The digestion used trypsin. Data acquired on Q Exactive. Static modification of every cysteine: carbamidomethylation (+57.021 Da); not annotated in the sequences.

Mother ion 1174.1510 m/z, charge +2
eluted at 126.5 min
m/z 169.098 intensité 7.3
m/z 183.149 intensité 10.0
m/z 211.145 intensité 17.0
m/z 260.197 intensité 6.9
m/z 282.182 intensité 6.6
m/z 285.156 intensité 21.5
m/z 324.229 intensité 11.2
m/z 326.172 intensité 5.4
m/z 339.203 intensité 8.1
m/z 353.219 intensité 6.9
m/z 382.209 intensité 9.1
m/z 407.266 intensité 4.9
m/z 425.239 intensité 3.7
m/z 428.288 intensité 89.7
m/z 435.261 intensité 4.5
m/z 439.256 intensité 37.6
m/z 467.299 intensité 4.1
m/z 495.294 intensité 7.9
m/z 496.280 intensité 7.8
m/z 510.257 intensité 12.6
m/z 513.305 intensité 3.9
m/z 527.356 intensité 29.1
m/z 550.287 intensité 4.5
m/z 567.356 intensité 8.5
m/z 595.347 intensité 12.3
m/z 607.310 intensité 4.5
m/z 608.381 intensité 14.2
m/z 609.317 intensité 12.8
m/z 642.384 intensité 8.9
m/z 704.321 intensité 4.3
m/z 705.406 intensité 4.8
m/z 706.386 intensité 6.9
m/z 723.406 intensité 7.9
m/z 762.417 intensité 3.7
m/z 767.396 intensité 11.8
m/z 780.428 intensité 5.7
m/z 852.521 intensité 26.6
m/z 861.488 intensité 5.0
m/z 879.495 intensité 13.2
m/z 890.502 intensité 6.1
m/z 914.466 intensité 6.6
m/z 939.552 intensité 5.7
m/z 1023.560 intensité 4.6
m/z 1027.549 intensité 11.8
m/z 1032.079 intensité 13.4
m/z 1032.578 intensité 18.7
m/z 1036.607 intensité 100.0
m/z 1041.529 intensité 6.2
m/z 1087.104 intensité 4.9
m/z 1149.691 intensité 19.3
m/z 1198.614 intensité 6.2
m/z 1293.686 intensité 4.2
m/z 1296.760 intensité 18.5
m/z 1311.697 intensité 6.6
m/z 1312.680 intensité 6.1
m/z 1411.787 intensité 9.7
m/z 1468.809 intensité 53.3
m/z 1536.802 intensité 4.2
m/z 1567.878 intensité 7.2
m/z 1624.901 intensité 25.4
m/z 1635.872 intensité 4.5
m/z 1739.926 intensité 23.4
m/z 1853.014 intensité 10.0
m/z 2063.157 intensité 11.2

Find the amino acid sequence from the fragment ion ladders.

The precursor appears at m/z 1174.1510 with charge 2+; its neutral mass is 2346.287 Da.

Stepping through the y ions from the C-terminus, beginning from water plus a proton (19.018):
y2 260.197: +241.179 = a gap that could be K + L/I
y4 428.288: +168.091 = a gap that could be A + P
y5 527.356: +99.068 = V
y6 642.384: +115.028 = D
y8 852.521: +210.137 = a gap that could be L/I + P
y9 939.552: +87.031 = S
y10 1036.607: +97.055 = P
y11 1149.691: +113.084 = L/I
y12 1296.760: +147.069 = F
y13 1411.787: +115.027 = D
y14 1468.809: +57.022 = G
y15 1567.878: +99.069 = V
y16 1624.901: +57.023 = G
y17 1739.926: +115.025 = D
y18 1853.014: +113.088 = L/I
y20 2063.157: +210.143 = a gap that could be L/I + P
How far from the last y ion to MH+? 284.14 = a gap that could be F + H

We read the b series from the N-terminus, starting from a proton (1.007):
b(n) 285.156: +284.149 = a gap that could be Q + R
b(n) 382.209: +97.053 = P
b(n) 495.294: +113.085 = L/I
b(n) 608.381: +113.087 = L/I
b(n) 723.406: +115.025 = D
b(n) 780.428: +57.022 = G
b(n) 879.495: +99.067 = V
b(n) 1198.614: +319.119 = residues not identified by this step
b(n) 1311.697: +113.083 = L/I

Result: <284.149>PLLDGVGDFLPS<210.137>DV<168.091><241.179>, incomplete where a mass is shown. Each L may be isoleucine.

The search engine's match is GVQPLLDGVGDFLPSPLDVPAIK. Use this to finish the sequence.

GVQ weighs 284.148, for the gap of 284.149.
PL weighs 210.137, for the gap of 210.137.
PA weighs 168.090, for the gap of 168.091.
IK weighs 241.179, for the gap of 241.179.
Peptide mass: 2346.283 Da (calculated).

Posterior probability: 99%
Fragment matches: 169.098 int. PA | 183.149 int. PL-CO | 211.145 int. PL | 260.197 y2 | 282.182 int. PAI | 285.156 b3 | 324.229 int. PLL | 326.172 int. PLD | 339.203 int. QPL | 382.209 b4 | 425.239 int. PLDV | 428.288 y4 | 439.256 int. PLLD | 467.299 a5 | 495.294 b5 | 496.280 int. PLLDG | 510.257 int. PSPLD | 527.356 y5 | 595.347 int. PLLDGV | 608.381 b6 | 642.384 y6 | 723.406 b7 | 762.417 b8-H2O | 780.428 b8 | 852.521 y8 | 861.488 b9-H2O | 879.495 b9 | 939.552 y9 | 1023.560 y20-NH3²⁺ | 1032.079 y20²⁺ | 1032.578 y20²⁺ M+1 | 1036.607 y10 | 1087.104 y21-H2O²⁺ | 1149.691 y11 | 1198.614 b12 | 1293.686 b13-H2O | 1296.760 y12 | 1311.697 b13 | 1411.787 y13 | 1468.809 y14 | 1567.878 y15 | 1624.901 y16 | 1739.926 y17 | 1853.014 y18 | 2063.157 y20